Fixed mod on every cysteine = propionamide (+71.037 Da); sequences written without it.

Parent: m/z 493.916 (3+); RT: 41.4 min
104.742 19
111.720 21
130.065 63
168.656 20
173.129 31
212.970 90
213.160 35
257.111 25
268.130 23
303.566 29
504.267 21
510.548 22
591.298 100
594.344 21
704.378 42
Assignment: EKASWSSLSIDEK (0.90)
Explained intensity: 29% | Protein: Cytochrome c oxidase subunit 4 isoform 1, mitochondrial (COX4I1, P00423) | Location: 66-78 | Species: Bos taurus | Neutral mass: 1478.726 Da
Fragment annotation: y4+ 504.267, y5+ 591.298, y6+ 704.378

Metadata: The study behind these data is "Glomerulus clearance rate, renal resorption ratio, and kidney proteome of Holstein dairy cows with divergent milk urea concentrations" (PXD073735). This sample is of Bos taurus origin. Recorded for this sample: strain: German Holstein; material: kidney cortex and medulla; medium: total mixed ration, 15% crude protein. Proteins were proteolysed with trypsin. Spectra were acquired on Q Exactive HF.